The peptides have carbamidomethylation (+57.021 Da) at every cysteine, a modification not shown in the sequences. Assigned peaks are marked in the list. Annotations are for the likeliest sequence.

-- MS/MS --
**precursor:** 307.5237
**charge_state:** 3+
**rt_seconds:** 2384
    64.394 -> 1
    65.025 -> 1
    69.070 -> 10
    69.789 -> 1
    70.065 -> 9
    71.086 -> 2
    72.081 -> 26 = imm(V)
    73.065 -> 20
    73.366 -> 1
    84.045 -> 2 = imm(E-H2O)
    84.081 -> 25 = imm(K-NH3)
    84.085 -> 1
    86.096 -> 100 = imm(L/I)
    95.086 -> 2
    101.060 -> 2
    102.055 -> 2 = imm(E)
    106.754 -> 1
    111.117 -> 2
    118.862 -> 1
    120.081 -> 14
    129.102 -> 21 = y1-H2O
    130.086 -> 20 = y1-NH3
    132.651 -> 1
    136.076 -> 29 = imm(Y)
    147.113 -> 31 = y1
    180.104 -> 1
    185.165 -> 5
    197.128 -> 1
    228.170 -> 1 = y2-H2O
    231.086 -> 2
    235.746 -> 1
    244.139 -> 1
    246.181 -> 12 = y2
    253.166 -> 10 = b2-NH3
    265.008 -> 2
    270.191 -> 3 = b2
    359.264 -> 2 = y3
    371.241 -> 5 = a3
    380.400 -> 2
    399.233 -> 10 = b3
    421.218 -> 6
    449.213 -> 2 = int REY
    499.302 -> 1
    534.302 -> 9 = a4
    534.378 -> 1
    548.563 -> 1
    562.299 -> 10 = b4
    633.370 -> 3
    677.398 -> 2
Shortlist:
#1 IREYLVK (confidence 98%)
Chemical formula: C43H73N11O11
Calculated mass: 919.5491 Da
Precursor error: +0.2 ppm
Share of listed intensity explained: 76%
Residues the ladder does not order: I1-R2

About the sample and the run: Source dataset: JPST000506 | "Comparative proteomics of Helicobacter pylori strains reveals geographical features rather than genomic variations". Sample details: organism: Helicobacter pylori. The protein sample was treated with trypsin for digestion.